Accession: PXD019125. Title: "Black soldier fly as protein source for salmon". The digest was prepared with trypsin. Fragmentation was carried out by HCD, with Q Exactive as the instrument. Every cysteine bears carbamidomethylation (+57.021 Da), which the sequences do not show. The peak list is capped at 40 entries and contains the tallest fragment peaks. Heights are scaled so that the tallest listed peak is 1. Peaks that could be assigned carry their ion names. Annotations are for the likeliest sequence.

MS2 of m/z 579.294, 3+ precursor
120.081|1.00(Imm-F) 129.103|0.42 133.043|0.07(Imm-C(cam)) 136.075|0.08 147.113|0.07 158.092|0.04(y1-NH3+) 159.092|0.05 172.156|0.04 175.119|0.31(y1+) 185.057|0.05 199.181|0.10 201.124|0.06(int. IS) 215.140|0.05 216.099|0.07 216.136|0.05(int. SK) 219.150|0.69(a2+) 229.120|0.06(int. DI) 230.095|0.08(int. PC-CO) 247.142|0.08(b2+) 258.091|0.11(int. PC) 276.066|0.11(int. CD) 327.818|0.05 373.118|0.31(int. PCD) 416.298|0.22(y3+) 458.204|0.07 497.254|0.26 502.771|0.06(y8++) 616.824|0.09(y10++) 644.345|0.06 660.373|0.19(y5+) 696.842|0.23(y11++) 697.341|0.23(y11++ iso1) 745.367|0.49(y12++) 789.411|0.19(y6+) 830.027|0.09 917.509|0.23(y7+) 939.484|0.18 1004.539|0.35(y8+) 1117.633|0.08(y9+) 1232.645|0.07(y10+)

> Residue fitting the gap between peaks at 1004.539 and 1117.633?
The difference is 113.094, which corresponds to leucine or isoleucine (L/I), residue mass 113.084.

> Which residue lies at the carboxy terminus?
R, arginine.

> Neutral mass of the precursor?
The expression (m/z − 1.00728) × 3 evaluates to 1734.860 Da.

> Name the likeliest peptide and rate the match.
  FVPCDISKEEDIKR (0.99)

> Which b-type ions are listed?
b2.

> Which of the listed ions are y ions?
y1, y3, y5, y6, y7, y8, y9, y10, y11 and y12.